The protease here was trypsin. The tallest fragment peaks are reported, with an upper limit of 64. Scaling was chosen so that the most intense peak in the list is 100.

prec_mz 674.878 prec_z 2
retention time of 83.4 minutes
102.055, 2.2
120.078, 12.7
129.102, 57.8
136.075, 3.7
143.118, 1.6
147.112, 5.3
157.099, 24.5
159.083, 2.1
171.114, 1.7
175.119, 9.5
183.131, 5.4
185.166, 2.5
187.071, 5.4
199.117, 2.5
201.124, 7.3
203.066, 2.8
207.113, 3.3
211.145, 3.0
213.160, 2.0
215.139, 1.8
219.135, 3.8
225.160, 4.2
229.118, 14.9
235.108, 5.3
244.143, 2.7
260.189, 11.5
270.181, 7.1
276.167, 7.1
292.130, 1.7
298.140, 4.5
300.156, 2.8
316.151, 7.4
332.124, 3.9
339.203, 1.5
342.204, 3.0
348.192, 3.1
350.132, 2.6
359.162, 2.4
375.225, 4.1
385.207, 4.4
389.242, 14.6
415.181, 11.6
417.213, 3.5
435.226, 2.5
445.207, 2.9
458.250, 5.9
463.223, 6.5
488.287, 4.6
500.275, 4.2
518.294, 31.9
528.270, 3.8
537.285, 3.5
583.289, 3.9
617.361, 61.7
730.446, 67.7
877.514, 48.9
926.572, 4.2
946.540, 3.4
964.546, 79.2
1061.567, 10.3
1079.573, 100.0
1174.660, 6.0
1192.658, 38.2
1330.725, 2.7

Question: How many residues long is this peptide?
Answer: 12 amino acid residues.

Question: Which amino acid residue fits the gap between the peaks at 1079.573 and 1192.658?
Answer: A residue mass of 113.084, that of leucine or isoleucine (L/I), matches the observed gap of 113.085.

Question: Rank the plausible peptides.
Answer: GVLDSFLVEITR (confidence 99%)

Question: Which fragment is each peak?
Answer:
- y(1), 175.119
- y(2), 276.167
- y(4), 518.294
- y(5), 617.361
- y(6), 730.446
- y(7), 877.514
- y(8), 964.546
- y(9), 1079.573
- y(10), 1192.658
- b(2), 157.099
- b(3), 270.181
- b(4), 385.207
- y(8)-H2O, 946.540
- y(9)-H2O, 1061.567
- a(2), 129.102
- VL-CO internal, 185.166
- LD-CO internal, 201.124
- DS internal, 203.066
- SF-CO internal, 207.113
- VL internal, 213.160
- IT internal, 215.139
- LD internal, 229.118
- SF internal, 235.108
- LDS-H2O internal, 298.140
- LDS internal, 316.151
- DSF-H2O internal, 332.124
- LVE internal, 342.204
- SFL internal, 348.192
- DSF internal, 350.132
- E immonium, 102.055
- F immonium, 120.078